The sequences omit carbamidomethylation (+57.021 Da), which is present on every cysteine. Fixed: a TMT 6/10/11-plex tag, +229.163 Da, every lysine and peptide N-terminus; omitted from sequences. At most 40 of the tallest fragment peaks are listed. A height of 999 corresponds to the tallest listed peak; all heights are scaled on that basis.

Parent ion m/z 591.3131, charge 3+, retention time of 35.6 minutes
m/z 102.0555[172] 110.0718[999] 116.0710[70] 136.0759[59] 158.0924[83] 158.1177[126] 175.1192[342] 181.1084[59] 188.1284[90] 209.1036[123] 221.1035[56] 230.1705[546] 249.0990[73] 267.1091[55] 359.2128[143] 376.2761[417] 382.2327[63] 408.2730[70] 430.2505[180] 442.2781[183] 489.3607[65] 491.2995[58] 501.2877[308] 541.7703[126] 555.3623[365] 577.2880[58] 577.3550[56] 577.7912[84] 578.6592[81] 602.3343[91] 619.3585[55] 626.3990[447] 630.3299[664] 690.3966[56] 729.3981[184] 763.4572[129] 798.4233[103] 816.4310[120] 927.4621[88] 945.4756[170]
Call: EAAEVSEHAIM(ox)LAR
Estimated confidence: very strong, 99%
Modifications: oxidation on M11 | Formula: C72[13C]4H127N20[15N]O25S | Matched intensity: 82% | Bonds covered: 10 of 13 | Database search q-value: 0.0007 | Source protein: HEAT repeat-containing protein 5A (Heatr5a, Q5PRF0) | Protein positions: 1098-1111 | Neutral mass: 1770.917 Da | Order taken from the database: I10-A13
Ion assignments: imm(E) = 102.0555; imm(H) = 110.0718; y1-NH3 = 158.0924; y1 = 175.1192; int(HA-CO) = 181.1084; int(HA) = 209.1036; tag ion = 230.1705; int(EH-H2O) = 249.0990; int(EH) = 267.1091; b1 = 359.2128; b2 = 430.2505; y4-CH4SO = 442.2781; b3 = 501.2877; b8²⁺ = 541.7703; y5-CH4SO = 555.3623; b9²⁺ = 577.2880; y5-NH3 = 602.3343; y5 = 619.3585; y6-CH4SO = 626.3990; b4 = 630.3299; y6 = 690.3966; b5 = 729.3981; y7-CH4SO = 763.4572; b6-H2O = 798.4233; b6 = 816.4310; b7-H2O = 927.4621; b7 = 945.4756

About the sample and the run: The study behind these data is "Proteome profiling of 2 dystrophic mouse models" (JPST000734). Source organism: Mus musculus. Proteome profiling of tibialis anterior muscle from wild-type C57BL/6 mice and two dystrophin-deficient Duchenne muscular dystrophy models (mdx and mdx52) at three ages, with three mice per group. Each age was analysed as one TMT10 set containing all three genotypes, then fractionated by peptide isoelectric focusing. Enzyme: trypsin. Fragmentation: HCD; instrument: Q Exactive.